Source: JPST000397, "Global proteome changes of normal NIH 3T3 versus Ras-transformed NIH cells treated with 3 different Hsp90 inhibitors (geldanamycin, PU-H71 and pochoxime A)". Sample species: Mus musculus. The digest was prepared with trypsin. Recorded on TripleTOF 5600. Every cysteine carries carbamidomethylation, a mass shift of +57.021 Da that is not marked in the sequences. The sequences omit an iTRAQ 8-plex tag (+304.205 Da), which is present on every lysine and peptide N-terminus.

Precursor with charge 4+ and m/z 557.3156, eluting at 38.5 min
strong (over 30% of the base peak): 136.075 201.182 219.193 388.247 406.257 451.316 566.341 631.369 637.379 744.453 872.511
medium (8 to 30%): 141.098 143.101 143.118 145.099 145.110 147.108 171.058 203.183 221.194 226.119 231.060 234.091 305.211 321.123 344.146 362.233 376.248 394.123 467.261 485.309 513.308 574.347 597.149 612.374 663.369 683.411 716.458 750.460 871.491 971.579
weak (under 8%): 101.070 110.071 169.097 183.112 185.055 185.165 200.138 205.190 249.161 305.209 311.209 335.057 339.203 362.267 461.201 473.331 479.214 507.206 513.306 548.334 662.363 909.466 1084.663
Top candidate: TPAGLQVLNDYLADK (secure, 99%)
Calculated monoisotopic mass: 2225.2517 Da | Precursor error: -8.3 ppm | Matched intensity: 55% | Cleavages seen: 11 of 14 | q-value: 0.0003 | Observed mass: 2225.233 Da | Residues the ladder does not order: P2-A3, N9-Y11
Identified fragments: {"Imm-Q": 101.07, "Imm-Y": 136.08, "PA internal": 169.10, "PAG internal": 226.12, "whole tag": 305.21, "PAGL internal": 339.20, "b1": 406.26, "y1": 451.32, "PAGLQ internal": 467.26, "y2-H2O": 548.33, "y2": 566.34, "b3": 574.35, "b4": 631.37, "y3": 637.38, "a5": 716.46, "b5": 744.45, "y4": 750.46, "b6": 872.51, "b7": 971.58, "b8": 1084.66}